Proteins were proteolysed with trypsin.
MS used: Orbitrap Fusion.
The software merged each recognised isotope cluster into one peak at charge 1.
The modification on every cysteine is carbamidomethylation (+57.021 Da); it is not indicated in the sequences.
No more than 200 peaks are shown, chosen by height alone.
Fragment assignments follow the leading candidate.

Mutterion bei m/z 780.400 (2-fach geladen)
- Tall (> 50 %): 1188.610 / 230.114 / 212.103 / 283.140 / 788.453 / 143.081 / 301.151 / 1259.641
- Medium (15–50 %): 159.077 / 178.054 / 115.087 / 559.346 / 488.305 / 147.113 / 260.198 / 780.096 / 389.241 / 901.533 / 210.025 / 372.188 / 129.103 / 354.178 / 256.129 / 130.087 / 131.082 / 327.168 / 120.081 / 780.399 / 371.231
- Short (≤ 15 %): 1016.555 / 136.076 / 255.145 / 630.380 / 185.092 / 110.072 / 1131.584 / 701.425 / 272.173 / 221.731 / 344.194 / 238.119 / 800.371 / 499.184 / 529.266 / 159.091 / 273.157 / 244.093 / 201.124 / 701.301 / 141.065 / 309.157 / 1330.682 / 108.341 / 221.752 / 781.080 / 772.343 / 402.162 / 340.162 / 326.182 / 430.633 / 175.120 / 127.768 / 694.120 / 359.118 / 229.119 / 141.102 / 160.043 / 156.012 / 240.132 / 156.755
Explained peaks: 147.113 y1 | 260.198 y2 | 389.241 y3 | 488.305 y4 | 559.346 y5 | 630.380 y6 | 701.425 y7 | 788.453 y8 | 901.533 y9 | 1016.555 y10 | 1131.584 y11 | 1188.610 y12 | 1259.641 y13 | 1330.682 y14 | 143.081 b2 | 230.114 b3 | 301.151 b4 | 372.188 b5 | 772.343 b9 | 129.103 y1-H2O | 130.087 y1-NH3 | 371.231 y3-H2O | 212.103 b3-H2O | 283.140 b4-H2O | 354.178 b5-H2O | 115.087 a2 | 273.157 a4 | 344.194 a5 | 780.399 parent^2+ | 131.082 internal-AS-CO | 141.065 internal-AS-H2O | 159.077 internal-AS | 201.124 internal-LS | 229.119 internal-DL | 244.093 internal-AGD | 359.118 internal-AGDD
Likeliest peptide: AASAAGDDLSAAAVEIK
Confidence: 99%
Other contenders: none
Formula: C65H110N18O26
Intensity explained: 75%
Backbone bonds with an ion: 15 of 16
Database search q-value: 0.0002
Stretches of unproven order: none